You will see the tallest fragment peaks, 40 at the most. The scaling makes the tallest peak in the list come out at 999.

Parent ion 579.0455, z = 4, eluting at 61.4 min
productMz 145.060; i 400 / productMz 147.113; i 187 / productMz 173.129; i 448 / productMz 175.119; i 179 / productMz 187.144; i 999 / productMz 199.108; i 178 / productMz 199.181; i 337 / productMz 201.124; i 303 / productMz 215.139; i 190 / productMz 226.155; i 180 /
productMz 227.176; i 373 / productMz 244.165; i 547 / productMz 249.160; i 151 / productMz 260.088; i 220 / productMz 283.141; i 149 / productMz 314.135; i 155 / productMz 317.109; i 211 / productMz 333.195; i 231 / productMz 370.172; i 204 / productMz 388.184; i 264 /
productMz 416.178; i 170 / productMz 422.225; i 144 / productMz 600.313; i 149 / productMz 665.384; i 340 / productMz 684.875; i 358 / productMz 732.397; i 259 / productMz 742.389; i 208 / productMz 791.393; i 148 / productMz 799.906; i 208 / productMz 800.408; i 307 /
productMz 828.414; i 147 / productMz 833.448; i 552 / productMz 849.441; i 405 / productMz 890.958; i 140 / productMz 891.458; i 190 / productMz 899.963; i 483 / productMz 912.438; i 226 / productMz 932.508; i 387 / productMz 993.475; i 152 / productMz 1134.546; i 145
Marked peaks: 147.113 (y1), 244.165 (y2), 665.384 (y6), 333.195 (y6 2+), 684.875 (y12 2+), 742.389 (y13 2+), 799.906 (y14 2+), 849.441 (y15 2+), 899.963 (y16 2+), 600.313 (y16 3+), 145.060 (b2), 260.088 (b3), 317.109 (b4), 416.178 (b5), 226.155 (y2-H2O), 791.393 (y14-NH3 2+), 890.958 (y16-H2O 2+), 891.458 (y16-NH3 2+), 388.184 (a5), 173.129 (internal VT-CO), 201.124 (internal VT), 422.225 (internal GRAH), 800.408 (y14 2+ isotope)
Proposed sequence: SGDGVVTVDDLRGVYN(+0.98)GRAHPK, high
PTMs: deamidation on N16 | Formula: C98H157N31O34 | Precursor error: +0.9 ppm | Bond coverage: 12 of 21 | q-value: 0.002 | Residues whose order the peaks leave open: S1-G2, L11-N16, G17-H20

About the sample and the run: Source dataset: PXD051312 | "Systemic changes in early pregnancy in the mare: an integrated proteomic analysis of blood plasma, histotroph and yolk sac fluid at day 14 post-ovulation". The biological source of the sample is Equus caballus. The study examines systemic proteome changes in early equine pregnancy by comparing blood plasma from pregnant and non-pregnant Thoroughbred mares at day 14 after ovulation. Plasma results were aligned with proteomes of uterine fluid (histotroph) and conceptus yolk sac fluid from 14-day pregnant mares. Protease: trypsin. Acquired with HCD fragmentation.